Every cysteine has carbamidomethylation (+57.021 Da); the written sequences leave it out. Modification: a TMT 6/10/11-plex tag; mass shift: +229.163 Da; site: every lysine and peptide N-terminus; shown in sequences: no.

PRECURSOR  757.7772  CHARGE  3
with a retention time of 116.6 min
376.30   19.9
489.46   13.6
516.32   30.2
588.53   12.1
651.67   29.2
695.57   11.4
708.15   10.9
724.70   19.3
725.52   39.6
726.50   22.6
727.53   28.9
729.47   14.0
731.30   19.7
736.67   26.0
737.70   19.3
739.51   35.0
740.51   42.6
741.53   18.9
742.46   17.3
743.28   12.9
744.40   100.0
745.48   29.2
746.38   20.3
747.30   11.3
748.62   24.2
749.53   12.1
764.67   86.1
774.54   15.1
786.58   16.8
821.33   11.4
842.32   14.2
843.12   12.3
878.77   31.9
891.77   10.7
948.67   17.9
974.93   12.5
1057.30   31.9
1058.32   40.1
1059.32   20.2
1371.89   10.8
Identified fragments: y1 at 376.30 | y2 at 489.46 | y3 at 588.53 | y5 at 774.54 | y8++ at 651.67 | y10++ at 764.67 | y12++ at 878.77 | b3 at 516.32 | b5 at 744.40 | b12++ at 842.32 | b14++ at 948.67 | b10-H2O++ at 740.51 | b5 isotope at 745.48
Proposed peptides: {"GNDIDPEAVKGEVLK": "near certain, 99%"}
Modifications: only the fixed ones | Chemical formula: C92[13C]12H174N21[15N]3O31 | Calculated mass: 2270.3090 Da | Precursor mass error: +0.3 ppm | Matched intensity: 45% | Bonds covered: 7 of 14 | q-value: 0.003 | Protein match: Hepatocyte growth factor receptor (MET, P08581) | Location: 862-876 | Observed mass: 2270.310 Da | Residues the ladder does not order: G1-D3, I4-D5, P6-E7, A8-K10, G11-E12

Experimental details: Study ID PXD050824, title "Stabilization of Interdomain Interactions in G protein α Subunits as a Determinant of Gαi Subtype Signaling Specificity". The sample was sourced from Homo sapiens. On-bead tryptic digestion of proximity-labeled proteins, TMT 11-plex labeling, high-pH reversed-phase fractionation into eight fractions; nanoLC C18 50 cm, Orbitrap Fusion with multinotch SPS-MS3 quantitation. Peptides were generated by digestion with trypsin. Acquired on Orbitrap Fusion with CID. The fragment scans are low resolution (about ±0.5 m/z).